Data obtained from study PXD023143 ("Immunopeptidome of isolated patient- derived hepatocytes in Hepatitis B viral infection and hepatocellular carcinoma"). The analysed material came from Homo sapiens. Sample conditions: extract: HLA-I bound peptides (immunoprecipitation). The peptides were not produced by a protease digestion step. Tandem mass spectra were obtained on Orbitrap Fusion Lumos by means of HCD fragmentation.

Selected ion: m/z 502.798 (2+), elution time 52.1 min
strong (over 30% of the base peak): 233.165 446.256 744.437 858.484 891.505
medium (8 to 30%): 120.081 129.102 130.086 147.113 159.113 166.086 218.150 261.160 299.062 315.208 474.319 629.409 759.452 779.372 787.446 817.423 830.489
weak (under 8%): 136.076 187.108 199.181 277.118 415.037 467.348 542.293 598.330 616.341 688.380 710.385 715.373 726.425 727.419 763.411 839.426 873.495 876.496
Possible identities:
- IFDGRVVAK 99%
Mods: none; Backbone bonds with an ion: 6 of 8; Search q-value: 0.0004; Protein match: Calcium load-activated calcium channel (TMCO1, Q9UM00); Position in protein: 159-167; Observed mass: 1003.581 Da; Order not fixed by the main ion series: G4-V6
Fragment assignments:
| m/z | ion |
|---|---|
| 120.081 | imm(F) |
| 129.102 | y1-H2O |
| 130.086 | y1-NH3 |
| 147.113 | y1 |
| 218.150 | y2 |
| 233.165 | a2 |
| 261.160 | b2 |
| 315.208 | y6++ |
| 446.256 | y8++ |
| 629.409 | y6 |
| 688.380 | b6 |
| 726.425 | y7-H2O |
| 744.437 | y7 |
| 759.452 | a7 |
| 787.446 | b7 |
| 830.489 | a8 |
| 858.484 | b8 |
| 873.495 | y8-H2O |
| 891.505 | y8 |